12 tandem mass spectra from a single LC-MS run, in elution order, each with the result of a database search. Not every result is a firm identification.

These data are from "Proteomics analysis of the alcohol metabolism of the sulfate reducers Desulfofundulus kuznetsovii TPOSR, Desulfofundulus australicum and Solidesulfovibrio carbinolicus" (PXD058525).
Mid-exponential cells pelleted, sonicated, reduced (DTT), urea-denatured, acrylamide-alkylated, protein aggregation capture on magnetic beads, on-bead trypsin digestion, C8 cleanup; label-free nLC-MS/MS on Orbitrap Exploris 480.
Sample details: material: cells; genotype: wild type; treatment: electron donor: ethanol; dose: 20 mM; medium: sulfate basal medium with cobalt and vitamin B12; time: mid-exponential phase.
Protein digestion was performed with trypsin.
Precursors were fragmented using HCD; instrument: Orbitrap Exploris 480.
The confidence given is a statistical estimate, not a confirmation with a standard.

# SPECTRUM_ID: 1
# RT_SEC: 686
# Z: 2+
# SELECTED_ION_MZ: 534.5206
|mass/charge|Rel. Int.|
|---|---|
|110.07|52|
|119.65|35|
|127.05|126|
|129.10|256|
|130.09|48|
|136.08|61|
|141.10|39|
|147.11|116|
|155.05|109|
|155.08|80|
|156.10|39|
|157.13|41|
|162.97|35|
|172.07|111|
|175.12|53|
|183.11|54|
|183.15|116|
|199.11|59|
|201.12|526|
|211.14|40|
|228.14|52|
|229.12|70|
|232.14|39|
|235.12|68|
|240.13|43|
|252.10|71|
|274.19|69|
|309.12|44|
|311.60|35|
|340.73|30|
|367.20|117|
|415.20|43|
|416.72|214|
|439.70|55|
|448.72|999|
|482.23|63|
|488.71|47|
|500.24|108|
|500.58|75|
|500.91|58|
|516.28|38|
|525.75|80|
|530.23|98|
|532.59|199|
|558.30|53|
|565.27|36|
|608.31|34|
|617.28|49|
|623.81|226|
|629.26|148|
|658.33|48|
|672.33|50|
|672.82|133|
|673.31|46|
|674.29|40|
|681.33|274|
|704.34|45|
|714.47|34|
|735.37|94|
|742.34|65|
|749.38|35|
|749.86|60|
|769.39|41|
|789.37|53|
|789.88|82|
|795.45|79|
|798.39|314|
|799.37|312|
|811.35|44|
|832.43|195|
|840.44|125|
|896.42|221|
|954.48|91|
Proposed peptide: no reliable match

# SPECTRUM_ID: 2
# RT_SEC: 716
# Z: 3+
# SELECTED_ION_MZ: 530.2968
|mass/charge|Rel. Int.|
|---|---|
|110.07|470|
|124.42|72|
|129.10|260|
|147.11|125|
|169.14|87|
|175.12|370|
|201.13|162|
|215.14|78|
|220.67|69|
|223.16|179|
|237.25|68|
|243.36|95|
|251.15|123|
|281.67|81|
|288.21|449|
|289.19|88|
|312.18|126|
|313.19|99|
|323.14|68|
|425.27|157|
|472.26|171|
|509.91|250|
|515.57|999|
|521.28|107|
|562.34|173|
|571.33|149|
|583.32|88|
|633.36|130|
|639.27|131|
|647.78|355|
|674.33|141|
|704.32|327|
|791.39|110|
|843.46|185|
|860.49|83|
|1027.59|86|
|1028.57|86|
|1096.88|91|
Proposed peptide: RDTVVTGGGLAHLHR - near certain
Protein: Glucokinase (C3Y92_15515, A0A4P6I3S7)
Location: 202-216
Interpreted peaks: 110.07 imm(H), 175.12 y1, 281.67 y4^2, 312.18 y2, 425.27 y3, 472.26 b4, 571.33 b5, 633.36 y5, 843.46 y8-NH3, 860.49 y8

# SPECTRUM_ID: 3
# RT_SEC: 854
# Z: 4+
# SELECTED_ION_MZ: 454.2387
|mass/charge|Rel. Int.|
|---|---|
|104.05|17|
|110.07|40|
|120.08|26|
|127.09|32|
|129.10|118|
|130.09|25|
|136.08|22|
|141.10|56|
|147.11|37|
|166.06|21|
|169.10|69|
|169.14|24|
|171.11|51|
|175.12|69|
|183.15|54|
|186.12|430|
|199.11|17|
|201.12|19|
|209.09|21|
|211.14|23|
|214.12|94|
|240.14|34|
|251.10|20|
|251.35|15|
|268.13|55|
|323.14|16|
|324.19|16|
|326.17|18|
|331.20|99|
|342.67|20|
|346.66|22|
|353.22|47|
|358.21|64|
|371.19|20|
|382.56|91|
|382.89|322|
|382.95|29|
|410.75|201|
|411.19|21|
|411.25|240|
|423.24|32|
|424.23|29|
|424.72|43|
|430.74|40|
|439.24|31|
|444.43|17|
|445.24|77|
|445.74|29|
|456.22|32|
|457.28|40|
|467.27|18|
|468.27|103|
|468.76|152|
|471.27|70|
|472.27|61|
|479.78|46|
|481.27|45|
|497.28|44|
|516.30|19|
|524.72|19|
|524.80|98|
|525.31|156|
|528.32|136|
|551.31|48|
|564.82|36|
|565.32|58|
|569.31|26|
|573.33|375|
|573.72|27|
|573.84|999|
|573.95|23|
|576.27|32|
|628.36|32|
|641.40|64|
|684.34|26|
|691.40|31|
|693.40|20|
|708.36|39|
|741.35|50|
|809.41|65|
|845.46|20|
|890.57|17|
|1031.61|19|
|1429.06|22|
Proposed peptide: not identified

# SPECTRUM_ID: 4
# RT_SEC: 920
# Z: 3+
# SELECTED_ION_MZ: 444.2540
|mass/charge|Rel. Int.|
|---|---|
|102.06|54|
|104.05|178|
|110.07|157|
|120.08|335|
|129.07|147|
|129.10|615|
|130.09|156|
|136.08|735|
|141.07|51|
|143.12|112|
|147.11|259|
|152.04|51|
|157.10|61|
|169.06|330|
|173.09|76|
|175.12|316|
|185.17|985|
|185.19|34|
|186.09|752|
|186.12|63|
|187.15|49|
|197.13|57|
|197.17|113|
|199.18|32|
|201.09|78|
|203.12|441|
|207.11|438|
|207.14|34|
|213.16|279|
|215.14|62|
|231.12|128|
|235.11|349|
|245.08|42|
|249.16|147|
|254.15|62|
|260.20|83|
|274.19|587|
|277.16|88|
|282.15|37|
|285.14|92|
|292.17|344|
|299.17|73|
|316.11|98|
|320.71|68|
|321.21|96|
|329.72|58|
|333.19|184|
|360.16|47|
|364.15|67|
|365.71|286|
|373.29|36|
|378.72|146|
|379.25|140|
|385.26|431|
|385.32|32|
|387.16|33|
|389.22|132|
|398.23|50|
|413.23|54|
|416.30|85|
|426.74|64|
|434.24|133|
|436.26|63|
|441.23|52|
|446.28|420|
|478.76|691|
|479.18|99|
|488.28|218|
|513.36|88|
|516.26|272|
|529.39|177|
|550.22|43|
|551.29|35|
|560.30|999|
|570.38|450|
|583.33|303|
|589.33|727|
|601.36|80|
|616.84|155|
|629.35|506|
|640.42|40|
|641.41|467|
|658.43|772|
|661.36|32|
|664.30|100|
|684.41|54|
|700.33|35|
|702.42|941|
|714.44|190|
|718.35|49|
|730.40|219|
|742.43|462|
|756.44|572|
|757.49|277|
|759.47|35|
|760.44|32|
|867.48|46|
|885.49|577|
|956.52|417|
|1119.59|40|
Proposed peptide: none found
Some peaks fit a peptide that may have been co-isolated: VLYAEDAGKPLR/3 at m/z 444.59, with 175.12 y1, 213.16 b2, 385.26 y3, 570.38 y5, 641.41 y6, 756.44 y7, 956.52 y9

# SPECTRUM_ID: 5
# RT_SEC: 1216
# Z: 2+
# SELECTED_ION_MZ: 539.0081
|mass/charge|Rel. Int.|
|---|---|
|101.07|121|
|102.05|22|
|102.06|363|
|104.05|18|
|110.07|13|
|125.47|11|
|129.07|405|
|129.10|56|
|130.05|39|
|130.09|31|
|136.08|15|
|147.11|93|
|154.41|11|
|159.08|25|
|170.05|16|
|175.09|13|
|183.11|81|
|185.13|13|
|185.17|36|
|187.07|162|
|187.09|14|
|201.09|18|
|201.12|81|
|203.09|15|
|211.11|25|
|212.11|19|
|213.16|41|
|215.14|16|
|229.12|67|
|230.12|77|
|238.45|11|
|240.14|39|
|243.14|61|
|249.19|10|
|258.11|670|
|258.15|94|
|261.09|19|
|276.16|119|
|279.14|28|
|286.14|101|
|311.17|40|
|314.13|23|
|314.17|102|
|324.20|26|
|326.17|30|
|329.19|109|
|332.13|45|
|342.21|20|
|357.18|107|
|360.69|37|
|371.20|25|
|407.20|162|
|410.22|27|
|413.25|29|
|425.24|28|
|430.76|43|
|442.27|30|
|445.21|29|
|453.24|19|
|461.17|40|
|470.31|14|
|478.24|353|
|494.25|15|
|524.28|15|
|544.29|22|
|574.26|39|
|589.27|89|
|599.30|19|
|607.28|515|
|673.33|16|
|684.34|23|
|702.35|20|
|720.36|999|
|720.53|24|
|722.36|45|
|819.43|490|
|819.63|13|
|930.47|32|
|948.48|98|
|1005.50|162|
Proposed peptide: no confident match
Some peaks fit a peptide that may have been co-isolated: AGEVLEAMEK/2 at m/z 538.77, with 129.07 b2, 147.11 y1, 258.11 b3, 276.16 y2, 357.18 b4, 407.20 y3, 478.24 y4, 599.30 b6, 607.28 y5, 720.36 y6, 819.43 y7

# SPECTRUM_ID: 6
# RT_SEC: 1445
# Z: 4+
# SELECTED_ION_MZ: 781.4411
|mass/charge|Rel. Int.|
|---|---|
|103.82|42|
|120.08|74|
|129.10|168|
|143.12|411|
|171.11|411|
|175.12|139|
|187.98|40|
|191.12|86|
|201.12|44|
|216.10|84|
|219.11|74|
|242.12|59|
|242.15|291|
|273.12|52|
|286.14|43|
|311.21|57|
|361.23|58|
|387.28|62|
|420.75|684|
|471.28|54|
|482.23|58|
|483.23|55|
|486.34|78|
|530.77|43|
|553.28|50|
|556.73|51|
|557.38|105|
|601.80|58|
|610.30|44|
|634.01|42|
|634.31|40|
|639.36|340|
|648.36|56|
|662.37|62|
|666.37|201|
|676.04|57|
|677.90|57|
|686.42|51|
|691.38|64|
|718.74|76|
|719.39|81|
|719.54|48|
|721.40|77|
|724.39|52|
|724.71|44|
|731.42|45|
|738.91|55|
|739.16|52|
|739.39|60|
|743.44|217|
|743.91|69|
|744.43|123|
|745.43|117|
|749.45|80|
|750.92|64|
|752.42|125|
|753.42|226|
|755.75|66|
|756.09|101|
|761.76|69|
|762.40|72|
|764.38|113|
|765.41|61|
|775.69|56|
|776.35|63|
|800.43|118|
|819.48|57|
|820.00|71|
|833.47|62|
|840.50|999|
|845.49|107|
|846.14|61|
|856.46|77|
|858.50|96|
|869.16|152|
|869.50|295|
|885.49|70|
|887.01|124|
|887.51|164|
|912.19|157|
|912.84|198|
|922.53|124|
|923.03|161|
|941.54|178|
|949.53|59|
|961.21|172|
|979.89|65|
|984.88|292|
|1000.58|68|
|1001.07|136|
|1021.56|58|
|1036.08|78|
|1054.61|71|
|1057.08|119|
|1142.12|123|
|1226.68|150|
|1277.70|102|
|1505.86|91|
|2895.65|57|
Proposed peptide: unassigned

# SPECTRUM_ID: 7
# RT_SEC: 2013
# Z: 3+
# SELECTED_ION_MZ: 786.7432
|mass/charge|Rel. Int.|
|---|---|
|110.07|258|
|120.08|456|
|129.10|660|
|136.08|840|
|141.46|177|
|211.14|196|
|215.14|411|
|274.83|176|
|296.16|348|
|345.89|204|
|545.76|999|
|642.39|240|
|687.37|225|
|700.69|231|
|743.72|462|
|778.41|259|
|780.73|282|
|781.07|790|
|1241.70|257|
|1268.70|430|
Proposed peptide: ELPLRVGVFGAEPWTDEMRR - toss-up
Interpreted peaks: 120.08 imm(F), 211.14 LP internal, 215.14 a2, 296.16 y4^2, 545.76 y8^2, 743.72 y19^3, 780.73 precursor-H2O^3, 781.07 precursor-NH3^3, 1268.70 b12

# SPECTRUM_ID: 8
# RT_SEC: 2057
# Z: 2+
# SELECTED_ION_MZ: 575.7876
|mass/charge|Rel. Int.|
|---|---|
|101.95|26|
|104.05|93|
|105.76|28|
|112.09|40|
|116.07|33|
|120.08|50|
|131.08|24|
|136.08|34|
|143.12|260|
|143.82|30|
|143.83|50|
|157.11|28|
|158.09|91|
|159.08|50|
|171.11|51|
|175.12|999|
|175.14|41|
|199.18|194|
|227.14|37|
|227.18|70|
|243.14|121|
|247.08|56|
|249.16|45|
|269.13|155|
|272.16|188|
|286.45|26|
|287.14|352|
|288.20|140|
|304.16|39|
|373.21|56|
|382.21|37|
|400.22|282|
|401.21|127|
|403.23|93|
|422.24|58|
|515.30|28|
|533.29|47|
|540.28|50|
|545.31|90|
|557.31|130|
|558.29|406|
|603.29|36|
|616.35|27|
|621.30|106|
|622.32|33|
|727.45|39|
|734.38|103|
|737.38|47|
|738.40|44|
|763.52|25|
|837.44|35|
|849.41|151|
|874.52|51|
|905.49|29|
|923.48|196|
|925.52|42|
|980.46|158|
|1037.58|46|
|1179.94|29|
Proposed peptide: LGLMDM[Oxidation]AVER - toss-up
Interpreted peaks: 104.05 imm(M), 112.09 imm(R-NH3), 143.12 a2, 157.11 y1-H2O, 158.09 y1-NH3, 171.11 b2, 175.12 y1, 287.14 y2-NH3, 304.16 y2, 403.23 y3, 557.31 y5-CH4SO, 603.29 y5-H2O, 621.30 y5, 980.46 y8

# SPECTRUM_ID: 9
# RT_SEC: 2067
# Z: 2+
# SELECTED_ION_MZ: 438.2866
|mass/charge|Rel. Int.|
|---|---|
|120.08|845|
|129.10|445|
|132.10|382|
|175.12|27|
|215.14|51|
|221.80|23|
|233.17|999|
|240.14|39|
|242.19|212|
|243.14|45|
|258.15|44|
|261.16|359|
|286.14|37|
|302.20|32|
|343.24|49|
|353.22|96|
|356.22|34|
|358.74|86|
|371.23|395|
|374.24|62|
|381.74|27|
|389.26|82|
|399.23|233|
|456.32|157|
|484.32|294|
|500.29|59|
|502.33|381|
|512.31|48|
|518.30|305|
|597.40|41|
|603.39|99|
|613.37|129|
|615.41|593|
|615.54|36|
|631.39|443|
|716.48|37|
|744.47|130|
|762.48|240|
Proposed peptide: LFLKEIL - very likely
Protein: Amino acid ABC transporter ATP-binding protein (C3Y92_19270, A0A4V0YRB9)
Location: 236-242
Interpreted peaks: 120.08 imm(F), 132.10 y1, 233.17 a2, 240.14 KE-H2O internal, 242.19 LK internal, 258.15 KE internal, 261.16 b2, 353.22 LKE-H2O internal, 356.22 y3-H2O, 371.23 LKE internal, 381.74 y6^2, 389.26 FLK internal, 484.32 y4-H2O, 502.33 y4, 518.30 FLKE internal, 597.40 y5-H2O, 603.39 a5, 613.37 b5-H2O, 615.41 y5, 631.39 b5, 744.47 b6, 762.48 y6

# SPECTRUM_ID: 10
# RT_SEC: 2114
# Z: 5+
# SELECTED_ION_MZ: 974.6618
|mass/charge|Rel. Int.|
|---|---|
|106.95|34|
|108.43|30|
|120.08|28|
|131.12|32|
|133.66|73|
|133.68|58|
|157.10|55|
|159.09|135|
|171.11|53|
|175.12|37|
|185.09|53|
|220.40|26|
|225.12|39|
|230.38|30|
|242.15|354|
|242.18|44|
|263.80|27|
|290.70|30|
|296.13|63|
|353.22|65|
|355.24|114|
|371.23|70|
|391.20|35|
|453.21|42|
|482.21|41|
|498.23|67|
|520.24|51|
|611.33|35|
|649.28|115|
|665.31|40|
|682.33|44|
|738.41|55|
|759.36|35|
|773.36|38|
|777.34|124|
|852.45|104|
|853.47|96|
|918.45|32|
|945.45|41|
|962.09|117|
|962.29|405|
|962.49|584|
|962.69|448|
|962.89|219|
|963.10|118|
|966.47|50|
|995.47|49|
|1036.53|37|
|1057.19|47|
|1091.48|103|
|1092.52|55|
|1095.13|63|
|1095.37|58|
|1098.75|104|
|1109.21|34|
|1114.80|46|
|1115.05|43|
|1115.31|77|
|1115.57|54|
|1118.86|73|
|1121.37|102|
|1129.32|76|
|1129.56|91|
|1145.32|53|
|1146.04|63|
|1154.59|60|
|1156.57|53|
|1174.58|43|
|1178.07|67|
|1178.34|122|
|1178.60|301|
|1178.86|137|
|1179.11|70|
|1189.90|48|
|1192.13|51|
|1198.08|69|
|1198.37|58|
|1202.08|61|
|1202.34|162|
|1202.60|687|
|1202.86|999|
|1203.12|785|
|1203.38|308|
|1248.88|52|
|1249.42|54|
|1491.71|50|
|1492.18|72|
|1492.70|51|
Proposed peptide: not identified

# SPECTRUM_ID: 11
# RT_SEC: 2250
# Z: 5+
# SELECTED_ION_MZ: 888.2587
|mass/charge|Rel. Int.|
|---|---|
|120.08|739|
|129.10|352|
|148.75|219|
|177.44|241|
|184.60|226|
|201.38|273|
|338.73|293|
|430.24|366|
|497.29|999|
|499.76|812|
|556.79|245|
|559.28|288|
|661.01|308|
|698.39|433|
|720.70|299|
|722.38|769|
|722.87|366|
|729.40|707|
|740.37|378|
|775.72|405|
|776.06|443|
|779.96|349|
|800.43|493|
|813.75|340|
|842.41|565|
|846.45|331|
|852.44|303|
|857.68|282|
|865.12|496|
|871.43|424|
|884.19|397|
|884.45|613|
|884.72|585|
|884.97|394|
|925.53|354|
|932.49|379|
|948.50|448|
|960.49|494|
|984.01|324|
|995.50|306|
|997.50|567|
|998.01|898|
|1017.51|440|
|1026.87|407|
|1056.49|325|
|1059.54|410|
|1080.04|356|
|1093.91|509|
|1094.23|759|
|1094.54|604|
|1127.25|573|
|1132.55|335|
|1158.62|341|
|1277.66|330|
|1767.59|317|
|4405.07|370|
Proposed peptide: unassigned

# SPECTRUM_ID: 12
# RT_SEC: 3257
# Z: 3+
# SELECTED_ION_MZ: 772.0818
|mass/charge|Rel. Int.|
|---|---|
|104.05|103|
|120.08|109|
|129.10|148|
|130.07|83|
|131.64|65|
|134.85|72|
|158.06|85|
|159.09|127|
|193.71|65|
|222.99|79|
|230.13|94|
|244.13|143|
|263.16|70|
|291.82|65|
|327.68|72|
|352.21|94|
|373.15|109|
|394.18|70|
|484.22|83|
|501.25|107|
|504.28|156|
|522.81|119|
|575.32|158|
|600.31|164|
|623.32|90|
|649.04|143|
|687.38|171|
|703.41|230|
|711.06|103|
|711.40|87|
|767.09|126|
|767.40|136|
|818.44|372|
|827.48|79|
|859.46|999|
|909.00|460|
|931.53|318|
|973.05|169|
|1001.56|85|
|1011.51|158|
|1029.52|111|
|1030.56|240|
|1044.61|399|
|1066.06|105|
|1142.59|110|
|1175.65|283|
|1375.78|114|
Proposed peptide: unidentified